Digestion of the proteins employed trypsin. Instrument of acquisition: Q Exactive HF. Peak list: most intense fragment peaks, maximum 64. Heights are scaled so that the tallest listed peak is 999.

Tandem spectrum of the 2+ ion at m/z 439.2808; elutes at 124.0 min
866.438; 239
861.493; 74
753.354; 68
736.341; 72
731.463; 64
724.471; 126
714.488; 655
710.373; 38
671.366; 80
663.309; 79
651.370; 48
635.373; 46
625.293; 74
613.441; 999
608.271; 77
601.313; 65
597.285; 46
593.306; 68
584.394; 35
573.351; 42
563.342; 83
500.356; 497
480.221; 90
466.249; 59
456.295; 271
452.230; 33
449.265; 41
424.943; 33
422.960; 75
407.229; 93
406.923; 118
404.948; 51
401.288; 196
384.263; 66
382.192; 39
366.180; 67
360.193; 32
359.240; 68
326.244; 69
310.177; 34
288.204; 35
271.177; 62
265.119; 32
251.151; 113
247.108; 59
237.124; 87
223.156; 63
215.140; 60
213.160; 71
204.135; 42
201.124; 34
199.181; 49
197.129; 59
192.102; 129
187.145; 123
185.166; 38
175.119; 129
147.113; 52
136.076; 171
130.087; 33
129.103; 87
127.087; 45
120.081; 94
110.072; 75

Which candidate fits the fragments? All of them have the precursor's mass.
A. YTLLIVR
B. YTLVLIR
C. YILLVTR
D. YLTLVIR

B = YTLVLIR. Matched b and y ions per candidate: 5 for A, 7 for B, 2 for C and 4 for D.

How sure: very strong, 99%
Peak assignments: 136.076 -> imm. Y; 175.119 -> y1; 185.166 -> int. LV-CO; 187.145 -> int. TL-CO; 197.129 -> int. TL-H2O; 213.160 -> int. LV; 215.140 -> int. TL; 237.124 -> a2; 247.108 -> b2-H2O; 265.119 -> b2; 271.177 -> y2-NH3; 288.204 -> y2; 326.244 -> int. LVL; 360.193 -> b3-H2O; 384.263 -> y3-NH3; 401.288 -> y3; 500.356 -> y4; 613.441 -> y5; 714.488 -> y6